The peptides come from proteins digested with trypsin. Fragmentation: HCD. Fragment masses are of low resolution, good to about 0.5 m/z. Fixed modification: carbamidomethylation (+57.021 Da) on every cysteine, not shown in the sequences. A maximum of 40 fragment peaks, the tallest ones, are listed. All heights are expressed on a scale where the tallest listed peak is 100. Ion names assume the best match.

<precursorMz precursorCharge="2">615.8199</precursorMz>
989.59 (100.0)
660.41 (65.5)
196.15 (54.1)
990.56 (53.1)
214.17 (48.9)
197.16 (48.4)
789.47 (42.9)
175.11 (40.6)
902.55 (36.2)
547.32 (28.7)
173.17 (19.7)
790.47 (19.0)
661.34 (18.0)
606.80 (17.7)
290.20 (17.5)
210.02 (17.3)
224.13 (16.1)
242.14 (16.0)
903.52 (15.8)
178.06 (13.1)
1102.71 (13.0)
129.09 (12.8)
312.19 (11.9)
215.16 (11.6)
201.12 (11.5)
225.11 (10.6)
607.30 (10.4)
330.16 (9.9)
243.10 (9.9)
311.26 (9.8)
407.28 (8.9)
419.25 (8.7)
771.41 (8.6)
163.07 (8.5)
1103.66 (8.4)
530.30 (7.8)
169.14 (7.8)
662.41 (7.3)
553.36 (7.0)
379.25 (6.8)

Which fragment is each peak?
| m/z | ion |
|---|---|
| 175.11 | y1 |
| 214.17 | a2 |
| 224.13 | b2-H2O |
| 242.14 | b2 |
| 290.20 | y2 |
| 311.26 | b3-H2O |
| 312.19 | b3-NH3 |
| 419.25 | y3 |
| 530.30 | y4-NH3 |
| 547.32 | y4 |
| 553.36 | b5-H2O |
| 606.80 | parent-H2O^2 |
| 660.41 | y5 |
| 661.34 | y5 M+1 |
| 771.41 | y6-H2O |
| 789.47 | y6 |
| 790.47 | y6 M+1 |
| 902.55 | y7 |
| 903.52 | y7 M+1 |
| 989.59 | y8 |
| 990.56 | y8 M+1 |
| 1102.71 | y9 |
| 1103.66 | y9 M+1 |

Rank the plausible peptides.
{"QLSLELQEDR": 0.99}

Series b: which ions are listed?
b2.